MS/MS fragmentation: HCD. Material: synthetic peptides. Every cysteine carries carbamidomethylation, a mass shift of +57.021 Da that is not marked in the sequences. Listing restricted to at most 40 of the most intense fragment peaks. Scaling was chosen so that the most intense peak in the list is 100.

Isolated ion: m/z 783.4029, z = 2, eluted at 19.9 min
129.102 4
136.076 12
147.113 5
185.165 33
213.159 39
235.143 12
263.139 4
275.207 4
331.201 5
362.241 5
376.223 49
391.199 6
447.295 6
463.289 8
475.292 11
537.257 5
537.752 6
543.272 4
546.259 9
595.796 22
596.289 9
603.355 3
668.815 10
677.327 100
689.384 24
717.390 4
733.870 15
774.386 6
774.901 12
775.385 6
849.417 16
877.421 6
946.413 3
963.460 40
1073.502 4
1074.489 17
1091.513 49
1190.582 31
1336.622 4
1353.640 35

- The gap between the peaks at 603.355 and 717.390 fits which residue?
  The peaks are 114.035 apart, matching asparagine (N) with residue mass 114.043.

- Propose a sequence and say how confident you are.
  VIYVQNCPETSKK, high

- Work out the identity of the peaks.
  {"y(1)-H2O": 129.102, "immonium Y": 136.076, "y(1)": 147.113, "a(2)": 185.165, "b(2)": 213.159, "internal-YV-CO": 235.143, "internal-YV": 263.139, "y(2)": 275.207, "y(3)": 362.241, "b(3)": 376.223, "internal-YVQ": 391.199, "a(4)": 447.295, "y(4)": 463.289, "b(4)": 475.292, "y(9)-H2O²⁺": 537.257, "y(9)-NH3²⁺": 537.752, "y(9)²⁺": 546.259, "y(10)²⁺": 595.796, "b(5)": 603.355, "y(11)-NH3²⁺": 668.815, "y(11)²⁺": 677.327, "y(6)": 689.384, "b(6)": 717.390, "y(12)²⁺": 733.870, "y(7)": 849.417, "b(7)": 877.421, "y(8)": 963.460, "y(9)-H2O": 1073.502, "y(9)-NH3": 1074.489, "y(9)": 1091.513, "y(10)": 1190.582, "y(11)-NH3": 1336.622, "y(11)": 1353.640}

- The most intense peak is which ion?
  The peak at m/z 677.327 is y(11)²⁺: the last 11 residues (YVQNCPETSKK), charge 2+.